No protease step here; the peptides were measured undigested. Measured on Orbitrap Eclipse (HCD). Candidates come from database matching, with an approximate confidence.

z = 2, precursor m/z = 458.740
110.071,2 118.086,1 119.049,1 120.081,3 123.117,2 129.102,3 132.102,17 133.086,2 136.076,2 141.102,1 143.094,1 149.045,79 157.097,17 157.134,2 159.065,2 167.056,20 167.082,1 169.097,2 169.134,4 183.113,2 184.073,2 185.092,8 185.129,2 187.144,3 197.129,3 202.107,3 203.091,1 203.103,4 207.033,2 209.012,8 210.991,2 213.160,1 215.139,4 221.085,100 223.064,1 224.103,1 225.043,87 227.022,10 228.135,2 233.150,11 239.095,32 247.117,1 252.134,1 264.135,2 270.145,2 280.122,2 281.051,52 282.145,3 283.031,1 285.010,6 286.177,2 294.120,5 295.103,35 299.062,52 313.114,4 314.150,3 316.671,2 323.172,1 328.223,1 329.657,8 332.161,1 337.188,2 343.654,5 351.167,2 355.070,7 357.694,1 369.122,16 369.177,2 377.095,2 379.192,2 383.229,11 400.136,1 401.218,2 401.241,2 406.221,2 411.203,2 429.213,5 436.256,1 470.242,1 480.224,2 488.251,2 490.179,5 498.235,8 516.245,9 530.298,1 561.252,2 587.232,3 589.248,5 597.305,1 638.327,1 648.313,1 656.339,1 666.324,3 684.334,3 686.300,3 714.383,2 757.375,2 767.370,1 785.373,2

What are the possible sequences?
#1 SPPSFPATL, probability 99%

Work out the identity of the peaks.
y1: 132.102
a2: 157.097
y2: 233.150
y4-H2O: 383.229
b5: 516.245
b2: 185.092
b5-H2O: 498.235
y2-H2O: 215.139
b7: 684.334
b7-H2O: 666.324
imm(F): 120.081
b3: 282.145
b4: 369.177
y7-H2O: 714.383
b3-H2O: 264.135
b4-H2O: 351.167
y4: 401.241
y3-H2O: 286.177
a5: 488.251
b8-H2O: 767.370
b2-H2O: 167.082
a7: 656.339
y5-H2O: 530.298

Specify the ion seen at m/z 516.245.
The ion at m/z 516.245 is b5, corresponding to the first 5 residues (SPPSF), charge 1+.